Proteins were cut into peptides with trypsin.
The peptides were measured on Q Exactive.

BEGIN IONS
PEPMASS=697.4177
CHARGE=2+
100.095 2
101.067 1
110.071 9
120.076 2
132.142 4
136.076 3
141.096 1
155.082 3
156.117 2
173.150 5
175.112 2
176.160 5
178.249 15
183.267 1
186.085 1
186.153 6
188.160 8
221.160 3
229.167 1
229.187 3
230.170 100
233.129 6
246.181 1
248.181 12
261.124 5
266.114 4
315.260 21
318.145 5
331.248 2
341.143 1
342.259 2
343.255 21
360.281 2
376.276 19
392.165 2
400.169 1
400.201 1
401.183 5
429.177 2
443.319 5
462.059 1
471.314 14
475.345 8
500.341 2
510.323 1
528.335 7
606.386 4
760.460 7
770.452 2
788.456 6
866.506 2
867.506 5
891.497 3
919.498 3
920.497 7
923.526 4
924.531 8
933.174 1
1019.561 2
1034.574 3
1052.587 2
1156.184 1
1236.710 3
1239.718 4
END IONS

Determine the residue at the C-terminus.
The residue is lysine (K).

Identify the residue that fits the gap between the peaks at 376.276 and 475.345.
It works out to 99.069, which fits valine (V) (residue mass 99.068).

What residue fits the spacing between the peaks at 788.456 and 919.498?
The gap is 131.042, which matches methionine (M), residue mass 131.040.

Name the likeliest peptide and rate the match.
[TMT6plex]-LQGPYMVK[TMT6plex] 99%

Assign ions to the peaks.
376.276 y1; 475.345 y2; 606.386 y3; 866.506 y5; 923.526 y6; 343.255 b1; 471.314 b2; 528.335 b3; 788.456 b5; 919.498 b6; 510.323 b3-H2O; 315.260 a1; 443.319 a2; 500.341 a3; 760.460 a5; 891.497 a6; 318.145 int. GPY; 392.165 int. PYM; 136.076 imm. Y; 230.170 cleaved tag

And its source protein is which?
Elongator complex protein 3 (ELP3, Q9H9T3), residues 537 to 544.

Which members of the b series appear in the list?
b1, b2, b3, b5 and b6.

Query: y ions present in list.
y1, y2, y3, y5 and y6.

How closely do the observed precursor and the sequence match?
A theoretical m/z of 697.4175 puts the error at +0.3 ppm.